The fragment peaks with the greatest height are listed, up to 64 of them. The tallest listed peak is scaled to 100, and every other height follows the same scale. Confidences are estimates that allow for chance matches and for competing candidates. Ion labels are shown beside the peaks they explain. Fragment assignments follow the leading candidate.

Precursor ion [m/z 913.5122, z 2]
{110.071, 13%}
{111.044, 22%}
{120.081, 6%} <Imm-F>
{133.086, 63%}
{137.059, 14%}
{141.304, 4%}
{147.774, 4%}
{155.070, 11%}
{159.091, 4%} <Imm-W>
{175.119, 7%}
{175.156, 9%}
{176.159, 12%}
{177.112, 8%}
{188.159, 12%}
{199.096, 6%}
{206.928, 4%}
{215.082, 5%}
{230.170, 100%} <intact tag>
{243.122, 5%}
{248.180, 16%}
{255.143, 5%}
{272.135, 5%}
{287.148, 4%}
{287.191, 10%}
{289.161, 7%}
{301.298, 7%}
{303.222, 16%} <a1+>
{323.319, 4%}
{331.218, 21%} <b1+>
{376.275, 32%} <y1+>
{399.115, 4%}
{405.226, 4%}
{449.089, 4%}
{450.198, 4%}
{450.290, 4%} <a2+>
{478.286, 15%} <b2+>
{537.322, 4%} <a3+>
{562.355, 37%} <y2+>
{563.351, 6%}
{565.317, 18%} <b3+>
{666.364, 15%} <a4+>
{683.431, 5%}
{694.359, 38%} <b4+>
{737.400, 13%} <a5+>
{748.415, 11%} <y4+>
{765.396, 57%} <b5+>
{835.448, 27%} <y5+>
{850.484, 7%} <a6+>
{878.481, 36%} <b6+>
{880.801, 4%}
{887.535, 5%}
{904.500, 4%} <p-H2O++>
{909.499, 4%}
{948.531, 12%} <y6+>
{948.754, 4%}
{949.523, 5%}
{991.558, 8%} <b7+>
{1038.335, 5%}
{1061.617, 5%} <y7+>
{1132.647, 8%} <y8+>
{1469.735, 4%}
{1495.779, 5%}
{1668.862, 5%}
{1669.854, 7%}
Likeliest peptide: (tmt)-TFSEAIISGEWK(tmt) (prob. 0.99)
Chemical formula: C79[13C]8H134N16[15N]2O24; Calculated monoisotopic mass: 1825.0027 Da; Bonds covered: 10 of 11; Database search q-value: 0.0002; Neutral mass: 1825.010 Da

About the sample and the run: Peptides were produced with trypsin as the protease.